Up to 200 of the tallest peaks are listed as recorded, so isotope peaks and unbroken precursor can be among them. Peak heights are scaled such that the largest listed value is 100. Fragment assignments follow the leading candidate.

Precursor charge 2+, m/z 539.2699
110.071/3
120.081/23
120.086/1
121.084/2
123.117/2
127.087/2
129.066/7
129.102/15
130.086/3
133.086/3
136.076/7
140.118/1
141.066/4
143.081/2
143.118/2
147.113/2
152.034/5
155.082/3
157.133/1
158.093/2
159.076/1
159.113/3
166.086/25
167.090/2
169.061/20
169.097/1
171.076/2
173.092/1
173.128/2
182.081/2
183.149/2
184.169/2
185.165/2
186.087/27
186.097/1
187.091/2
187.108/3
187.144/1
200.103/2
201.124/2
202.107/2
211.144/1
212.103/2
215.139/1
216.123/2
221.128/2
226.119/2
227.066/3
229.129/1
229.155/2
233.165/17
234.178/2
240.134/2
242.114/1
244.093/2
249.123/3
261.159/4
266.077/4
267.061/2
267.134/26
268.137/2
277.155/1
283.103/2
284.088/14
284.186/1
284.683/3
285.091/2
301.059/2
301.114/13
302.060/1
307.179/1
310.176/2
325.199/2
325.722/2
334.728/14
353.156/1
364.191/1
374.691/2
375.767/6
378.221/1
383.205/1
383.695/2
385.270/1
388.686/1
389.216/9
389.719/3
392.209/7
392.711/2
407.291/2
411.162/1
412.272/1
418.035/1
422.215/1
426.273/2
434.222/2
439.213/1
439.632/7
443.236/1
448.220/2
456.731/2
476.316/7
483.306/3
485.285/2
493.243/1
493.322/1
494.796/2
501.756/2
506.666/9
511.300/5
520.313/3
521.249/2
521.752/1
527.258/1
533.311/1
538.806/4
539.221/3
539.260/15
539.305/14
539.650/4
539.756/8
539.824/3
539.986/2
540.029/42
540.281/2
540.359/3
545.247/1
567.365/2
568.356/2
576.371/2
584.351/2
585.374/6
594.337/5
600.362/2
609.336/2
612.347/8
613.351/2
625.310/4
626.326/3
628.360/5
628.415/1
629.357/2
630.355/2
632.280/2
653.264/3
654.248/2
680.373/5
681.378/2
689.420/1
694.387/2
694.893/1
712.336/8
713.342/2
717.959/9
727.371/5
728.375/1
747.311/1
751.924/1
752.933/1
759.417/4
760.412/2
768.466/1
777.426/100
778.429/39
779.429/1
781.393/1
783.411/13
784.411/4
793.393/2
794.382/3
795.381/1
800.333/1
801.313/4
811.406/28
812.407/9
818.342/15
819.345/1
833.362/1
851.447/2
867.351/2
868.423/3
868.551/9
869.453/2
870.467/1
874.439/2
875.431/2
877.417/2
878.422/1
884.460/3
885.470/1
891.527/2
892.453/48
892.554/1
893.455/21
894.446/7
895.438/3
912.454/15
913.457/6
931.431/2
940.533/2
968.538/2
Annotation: {"166.086": "y(1)", "267.134": "y(2)", "609.336": "y(5)", "680.373": "y(6)", "777.426": "y(7)", "389.216": "y(7)++", "892.453": "y(8)", "186.087": "b(2)", "301.114": "b(3)", "625.310": "b(6)", "712.336": "b(7)", "811.406": "b(8)", "912.454": "b(9)", "456.731": "b(9)++", "249.123": "y(2)-H2O", "759.417": "y(7)-H2O", "874.439": "y(8)-H2O", "875.431": "y(8)-NH3", "501.756": "y(9)-H2O++", "169.061": "b(2)-NH3", "283.103": "b(3)-H2O", "284.088": "b(3)-NH3", "793.393": "b(8)-H2O", "794.382": "b(8)-NH3", "894.446": "b(9)-H2O", "448.220": "b(9)-NH3++", "158.093": "a(2)", "783.411": "a(8)", "884.460": "a(9)", "159.113": "SV-CO internal", "169.097": "PA internal", "173.128": "VT-CO internal", "187.108": "SV internal", "201.124": "VT internal", "244.093": "QD internal", "325.199": "PAR internal", "511.300": "PARSV internal", "612.347": "PARSVT internal", "120.081": "immonium F", "121.084": "immonium F isotope", "167.090": "y(1) isotope", "187.091": "b(2) isotope", "268.137": "y(2) isotope", "285.091": "b(3)-NH3 isotope", "389.719": "y(7)++ isotope", "613.351": "PARSVT internal isotope", "681.378": "y(6) isotope", "713.342": "b(7) isotope", "778.429": "y(7) isotope", "779.429": "y(7) 2nd isotope", "784.411": "a(8) isotope", "795.381": "b(8)-NH3 isotope", "812.407": "b(8) isotope", "885.470": "a(9) isotope", "893.455": "y(8) isotope", "913.457": "b(9) isotope"}
Call: GQDPARSVTF 99%
Molecular formula: C46H72N14O16
Error: +0.2 ppm
Matched intensity: 54%
Bond coverage: 8 of 9
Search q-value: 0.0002
Protein: Sialoadhesin (SIGLEC1, Q9BZZ2)
Location: 177-186
Organism: Homo sapiens

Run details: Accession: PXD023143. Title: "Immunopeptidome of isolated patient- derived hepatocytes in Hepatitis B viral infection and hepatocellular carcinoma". Source organism: Homo sapiens. Sample conditions: extract: HLA-I bound peptides (immunoprecipitation). Keep in mind that nobody digested this sample with a protease before measuring it. How were the spectra acquired? On Orbitrap Fusion Lumos, using HCD.